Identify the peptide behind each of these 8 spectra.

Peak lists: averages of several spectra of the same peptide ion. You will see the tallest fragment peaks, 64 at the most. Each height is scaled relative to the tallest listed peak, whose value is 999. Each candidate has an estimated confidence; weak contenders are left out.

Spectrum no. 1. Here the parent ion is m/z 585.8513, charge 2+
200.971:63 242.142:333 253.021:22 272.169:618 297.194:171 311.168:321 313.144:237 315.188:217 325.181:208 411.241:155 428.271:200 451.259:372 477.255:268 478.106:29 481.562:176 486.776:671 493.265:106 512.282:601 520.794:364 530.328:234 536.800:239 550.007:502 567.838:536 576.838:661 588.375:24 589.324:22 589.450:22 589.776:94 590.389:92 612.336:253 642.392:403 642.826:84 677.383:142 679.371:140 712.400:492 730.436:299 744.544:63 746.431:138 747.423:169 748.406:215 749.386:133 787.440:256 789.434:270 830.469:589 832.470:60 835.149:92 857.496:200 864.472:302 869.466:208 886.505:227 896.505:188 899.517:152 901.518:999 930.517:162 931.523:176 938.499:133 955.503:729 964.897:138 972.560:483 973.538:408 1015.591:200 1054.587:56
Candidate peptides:
1) VVAATSITRPR, very high, 99%
Theoretical neutral mass: 1169.6881 Da
Residues the ladder does not order: T5-I7, P10-R11
Interpreted peaks:
200.971 63 ?
242.142 333 ?
253.021 22 ?
272.169 618 y2
297.194 171 ?
311.168 321 ?
313.144 237 ?
315.188 217 ?
325.181 208 ?
411.241 155 y3-NH3
428.271 200 y3
451.259 372 y8 2+
477.255 268 ?
478.106 29 ?
481.562 176 ?
486.776 671 y9 2+
493.265 106 ?
512.282 601 y4-NH3
520.794 364 ?
530.328 234 ?
536.800 239 ?
550.007 502 ?
567.838 536 ?
576.838 661 precursor-H2O 2+
588.375 24 ?
589.324 22 ?
589.450 22 ?
589.776 94 ?
590.389 92 ?
612.336 253 ?
642.392 403 b7
642.826 84 ?
677.383 142 ?
679.371 140 ?
712.400 492 y6-NH3
730.436 299 ?
744.544 63 ?
746.431 138 ?
747.423 169 ?
748.406 215 ?
749.386 133 ?
787.440 256 ?
789.434 270 ?
830.469 589 y7
832.470 60 ?
835.149 92 ?
857.496 200 ?
864.472 302 ?
869.466 208 ?
886.505 227 ?
896.505 188 ?
899.517 152 b9
901.518 999 y8
930.517 162 ?
931.523 176 ?
938.499 133 ?
955.503 729 y9-NH3
964.897 138 ?
972.560 483 y9
973.538 408 ?
1015.591 200 ?
1054.587 56 y10-NH3

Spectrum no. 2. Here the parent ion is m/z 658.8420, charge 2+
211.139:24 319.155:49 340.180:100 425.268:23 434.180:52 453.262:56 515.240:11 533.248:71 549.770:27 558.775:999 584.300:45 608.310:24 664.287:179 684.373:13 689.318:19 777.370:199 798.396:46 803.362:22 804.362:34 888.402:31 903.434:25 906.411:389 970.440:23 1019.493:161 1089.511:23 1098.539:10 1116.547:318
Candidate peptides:
1) TVPLEIMVDGDK, very high, 99%
Theoretical neutral mass: 1315.6694 Da
Residues the ladder does not order: G10-K12
Interpreted peaks:
211.139 24 PL internal
319.155 49 y3
340.180 100 PLE internal
425.268 23 ?
434.180 52 y4
453.262 56 PLEI internal
515.240 11 y5-H2O
533.248 71 y5
549.770 27 y10-H2O 2+
558.775 999 y10 2+
584.300 45 PLEIM internal
608.310 24 y11 2+
664.287 179 y6
684.373 13 ?
689.318 19 ?
777.370 199 y7
798.396 46 ?
803.362 22 ?
804.362 34 ?
888.402 31 y8-H2O
903.434 25 ?
906.411 389 y8
970.440 23 ?
1019.493 161 y9
1089.511 23 ?
1098.539 10 y10-H2O
1116.547 318 y10

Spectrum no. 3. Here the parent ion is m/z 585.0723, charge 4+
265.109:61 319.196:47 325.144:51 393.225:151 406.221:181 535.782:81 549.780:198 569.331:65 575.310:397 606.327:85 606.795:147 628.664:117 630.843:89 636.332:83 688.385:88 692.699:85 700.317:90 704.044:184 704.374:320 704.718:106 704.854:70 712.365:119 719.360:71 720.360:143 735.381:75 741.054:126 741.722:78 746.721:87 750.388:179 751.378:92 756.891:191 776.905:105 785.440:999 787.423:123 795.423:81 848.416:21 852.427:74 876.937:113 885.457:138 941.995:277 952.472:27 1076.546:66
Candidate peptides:
1) VQNLIEKPQHDHLPLIEASR, very high, 99%
Theoretical neutral mass: 2336.2601 Da
Residues the ladder does not order: N3-L4, E6-K7, P8-H12, I16-A18, S19-R20
Interpreted peaks:
265.109 61 ?
319.196 47 ?
325.144 51 b3-NH3
393.225 151 y7 2+
406.221 181 ?
535.782 81 ?
549.780 198 ?
569.331 65 ?
575.310 397 y5
606.327 85 ?
606.795 147 ?
628.664 117 ?
630.843 89 ?
636.332 83 ?
688.385 88 y6
692.699 85 b18 3+
700.317 90 ?
704.044 184 y18 3+
704.374 320 y18 3+ 13C
704.718 106 y18 3+ 13C2
704.854 70 ?
712.365 119 ?
719.360 71 ?
720.360 143 b12 2+
735.381 75 ?
741.054 126 ?
741.722 78 ?
746.721 87 y19 3+
750.388 179 ?
751.378 92 ?
756.891 191 y13 2+
776.905 105 b13 2+
785.440 999 y7
787.423 123 ?
795.423 81 ?
848.416 21 ?
852.427 74 ?
876.937 113 y15-NH3 2+
885.457 138 y15 2+
941.995 277 y16 2+
952.472 27 ?
1076.546 66 ?

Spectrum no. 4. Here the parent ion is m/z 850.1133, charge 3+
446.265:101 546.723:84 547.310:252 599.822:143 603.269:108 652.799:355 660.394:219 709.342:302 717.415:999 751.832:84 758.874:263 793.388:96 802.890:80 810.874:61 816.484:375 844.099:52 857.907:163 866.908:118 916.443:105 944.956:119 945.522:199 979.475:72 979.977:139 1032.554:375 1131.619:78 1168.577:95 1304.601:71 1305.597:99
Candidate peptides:
1) VLPLNAHEDADELVSEVGLTAISR, high, 90%
Theoretical neutral mass: 2547.3180 Da
Residues the ladder does not order: V1-L2, P3-E12, A21-R24
Interpreted peaks:
446.265 101 y4
546.723 84 ?
547.310 252 y5
599.822 143 ?
603.269 108 ?
652.799 355 b12 2+
660.394 219 y6
709.342 302 b13 2+
717.415 999 y7
751.832 84 ?
758.874 263 b14 2+
793.388 96 b15-H2O 2+
802.890 80 ?
810.874 61 ?
816.484 375 y8
844.099 52 precursor-H2O 3+
857.907 163 b16-H2O 2+
866.908 118 b16 2+
916.443 105 b17 2+
944.956 119 b18 2+
945.522 199 y9
979.475 72 ?
979.977 139 ?
1032.554 375 y10
1131.619 78 y11
1168.577 95 y22 2+
1304.601 71 b12
1305.597 99 b12 13C

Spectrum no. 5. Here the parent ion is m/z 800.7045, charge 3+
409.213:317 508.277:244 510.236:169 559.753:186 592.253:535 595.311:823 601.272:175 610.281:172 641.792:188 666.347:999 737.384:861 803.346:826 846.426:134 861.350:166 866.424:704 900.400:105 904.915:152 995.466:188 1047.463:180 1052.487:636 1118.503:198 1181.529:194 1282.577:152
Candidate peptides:
1) VTFDEPNPFATEGEEAASVAYR, very high, 99%
Theoretical neutral mass: 2399.0917 Da
Residues the ladder does not order: V1-E5, P6-N7, A20-R22
Interpreted peaks:
409.213 317 y3
508.277 244 y4
510.236 169 ?
559.753 186 ?
592.253 535 b5
595.311 823 y5
601.272 175 ?
610.281 172 ?
641.792 188 y12 2+
666.347 999 y6
737.384 861 y7
803.346 826 b7
846.426 134 ?
861.350 166 ?
866.424 704 y8
900.400 105 b8
904.915 152 y17 2+
995.466 188 y9
1047.463 180 b9
1052.487 636 y10
1118.503 198 b10
1181.529 194 y11
1282.577 152 y12

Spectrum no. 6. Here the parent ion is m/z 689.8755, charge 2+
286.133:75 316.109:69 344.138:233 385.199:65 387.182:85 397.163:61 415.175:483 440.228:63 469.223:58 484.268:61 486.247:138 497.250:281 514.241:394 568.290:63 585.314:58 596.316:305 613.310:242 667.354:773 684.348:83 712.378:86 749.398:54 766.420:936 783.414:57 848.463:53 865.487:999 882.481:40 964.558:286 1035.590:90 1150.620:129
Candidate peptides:
1) VEDAVVVAVGQHR, very high, 99%
Theoretical neutral mass: 1377.7365 Da
Residues the ladder does not order: V1-E2, Q11-R13
Interpreted peaks:
286.133 75 DAV internal
316.109 69 EDA internal
344.138 233 b3
385.199 65 DAVV internal
387.182 85 a4
397.163 61 b4-H2O
415.175 483 b4
440.228 63 y3
469.223 58 ?
484.268 61 ?
486.247 138 a5
497.250 281 y4
514.241 394 b5
568.290 63 ?
585.314 58 a6
596.316 305 y5
613.310 242 b6
667.354 773 y6
684.348 83 ?
712.378 86 b7
749.398 54 y7-NH3
766.420 936 y7
783.414 57 b8
848.463 53 y8-NH3
865.487 999 y8
882.481 40 b9
964.558 286 y9
1035.590 90 y10
1150.620 129 y11

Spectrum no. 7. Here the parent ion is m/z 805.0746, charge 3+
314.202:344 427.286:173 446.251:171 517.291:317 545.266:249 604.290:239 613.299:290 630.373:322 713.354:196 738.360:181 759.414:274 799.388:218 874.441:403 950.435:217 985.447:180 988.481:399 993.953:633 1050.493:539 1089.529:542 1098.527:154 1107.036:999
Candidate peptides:
1) TVLISTQHDETVTNDEIAADLK, very high, 99%
Theoretical neutral mass: 2412.2020 Da
Residues the ladder does not order: T1-V2, T6-T11, A19-K22
Interpreted peaks:
314.202 344 b3
427.286 173 b4
446.251 171 y4
517.291 317 y5
545.266 249 y10 2+
604.290 239 b11-H2O 2+
613.299 290 b11 2+
630.373 322 y6
713.354 196 b13 2+
738.360 181 y20 3+
759.414 274 y7
799.388 218 precursor-NH3 3+
874.441 403 y8
950.435 217 y17 2+
985.447 180 y18-NH3 2+
988.481 399 y9
993.953 633 y18 2+
1050.493 539 y19 2+
1089.529 542 y10
1098.527 154 y20-NH3 2+
1107.036 999 y20 2+

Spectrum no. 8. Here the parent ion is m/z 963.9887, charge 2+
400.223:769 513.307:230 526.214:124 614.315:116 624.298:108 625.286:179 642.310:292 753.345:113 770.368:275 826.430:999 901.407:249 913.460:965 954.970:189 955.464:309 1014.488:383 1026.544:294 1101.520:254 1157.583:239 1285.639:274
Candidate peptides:
1) VGSQNGVQMLSPSEIPQR, high, 90%
Theoretical neutral mass: 1925.9629 Da
Residues the ladder does not order: V1-V7, P12-E14, P16-R18
Interpreted peaks:
400.223 769 y3
513.307 230 y4
526.214 124 b6-NH3
614.315 116 a7
624.298 108 b7-H2O
625.286 179 b7-NH3
642.310 292 b7
753.345 113 b8-NH3
770.368 275 b8
826.430 999 y7
901.407 249 b9
913.460 965 y8
954.970 189 precursor-H2O 2+
955.464 309 precursor-NH3 2+
1014.488 383 b10
1026.544 294 y9
1101.520 254 b11
1157.583 239 y10
1285.639 274 ?

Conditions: The sample was prepared from Zea mays. Fragmentation was done with CID.